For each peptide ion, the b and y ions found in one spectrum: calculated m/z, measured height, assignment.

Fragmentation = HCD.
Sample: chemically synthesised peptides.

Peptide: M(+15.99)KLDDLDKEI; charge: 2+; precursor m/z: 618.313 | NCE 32
-----
132.102(100) (y1+)
261.145(80) (y2+)
276.138(529) (b2+)
389.222(539) (b3+)
488.244(70) (b8++)
504.249(290) (b4+)
544.795(90) (y9++)
552.766(679) (b9++)
617.350(130) (y5+)
619.276(240) (b5+)
732.360(390) (b6+)
847.387(999) (b7+)
960.488(450) (y8+)
975.482(230) (b8+)
1088.583(80) (y9+)
1104.524(40) (b9+)
-----

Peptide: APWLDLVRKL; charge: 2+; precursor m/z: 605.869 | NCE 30
-----
132.102(30) (y1+)
169.097(350) (b2+)
260.197(60) (y2+)
355.176(360) (b3+)
372.242(10) (y6++)
416.298(120) (y3+)
428.784(30) (y7++)
468.261(120) (b4+)
476.274(10) (b8++)
515.366(150) (y4+)
521.824(280) (y8++)
540.322(80) (b9++)
570.350(999) (y9++)
583.287(80) (b5+)
628.450(290) (y5+)
696.372(20) (b6+)
743.477(739) (y6+)
856.561(609) (y7+)
951.541(30) (b8+)
1042.641(450) (y8+)
1139.693(20) (y9+)
-----

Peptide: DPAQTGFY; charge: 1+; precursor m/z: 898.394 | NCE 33
-----
182.081(80) (y1+)
213.087(709) (b2+)
284.124(999) (b3+)
329.150(200) (y2+)
386.171(70) (y3+)
412.183(779) (b4+)
487.219(100) (y4+)
513.230(370) (b5+)
570.252(320) (b6+)
615.277(110) (y5+)
717.320(150) (b7+)
783.367(30) (y7+)
-----

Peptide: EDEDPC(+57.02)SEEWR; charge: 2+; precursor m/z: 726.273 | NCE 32
-----
175.119(100) (y1+)
245.077(240) (b2+)
361.198(180) (y2+)
374.119(30) (b3+)
482.203(500) (y7++)
489.146(30) (b4+)
490.241(90) (y3+)
539.717(30) (y8++)
619.283(80) (y4+)
706.315(290) (y5+)
866.346(240) (y6+)
963.399(999) (y7+)
1078.426(100) (y8+)
1207.468(40) (y9+)
-----

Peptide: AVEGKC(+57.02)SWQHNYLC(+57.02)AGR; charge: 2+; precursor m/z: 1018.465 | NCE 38
-----
171.113(390) (b2+)
175.119(250) (y1+)
232.140(190) (y2+)
300.155(100) (b3+)
303.178(280) (y3+)
357.177(50) (b4+)
463.208(480) (y4+)
495.732(40) (y8++)
576.292(350) (y5+)
645.302(200) (b6+)
732.334(50) (b7+)
739.356(440) (y6+)
776.333(50) (y12++)
840.380(40) (y13++)
853.398(749) (y7+)
868.891(120) (y14++)
933.412(50) (y15++)
990.457(999) (y8+)
1118.516(559) (y9+)
1304.595(270) (y10+)
1391.627(330) (y11+)
1551.658(260) (y12+)
-----

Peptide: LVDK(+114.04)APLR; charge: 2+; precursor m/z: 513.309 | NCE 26
-----
175.119(80) (y1+)
213.160(260) (b2+)
288.203(20) (y2+)
328.187(50) (b3+)
349.719(40) (y5++)
385.256(260) (y3+)
407.233(270) (y6++)
456.293(400) (y4+)
456.767(390) (y7++)
570.325(50) (b4+)
641.362(90) (b5+)
698.431(130) (y5+)
813.458(999) (y6+)
851.499(20) (b7+)
912.526(110) (y7+)
-----

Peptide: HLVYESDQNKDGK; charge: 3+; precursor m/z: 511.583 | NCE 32
-----
147.113(100) (y1+)
204.134(879) (y2+)
251.150(999) (b2+)
281.153(30) (y5++)
319.161(180) (y3+)
321.666(50) (b5++)
345.182(70) (y6++)
350.219(470) (b3+)
365.182(20) (b6++)
402.696(40) (y7++)
446.212(160) (y8++)
447.256(110) (y4+)
510.733(60) (y9++)
513.282(470) (b4+)
561.299(230) (y5+)
592.265(250) (y10++)
607.794(10) (b10++)
641.799(280) (y11++)
642.325(410) (b5+)
665.307(370) (b11++)
689.358(130) (y6+)
693.818(20) (b12++)
698.341(140) (y12++)
729.357(80) (b6+)
804.385(140) (y7+)
844.384(170) (b7+)
891.417(260) (y8+)
972.442(40) (b8+)
1020.459(140) (y9+)
1086.485(30) (b9+)
1183.523(100) (y10+)
-----

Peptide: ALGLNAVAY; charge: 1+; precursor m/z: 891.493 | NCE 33
-----
182.081(44) (y1+)
185.128(178) (b2+)
242.150(733) (b3+)
253.118(78) (y2+)
352.187(44) (y3+)
355.234(244) (b4+)
469.277(466) (b5+)
537.267(33) (y5+)
540.314(999) (b6+)
639.382(322) (b7+)
710.420(89) (b8+)
-----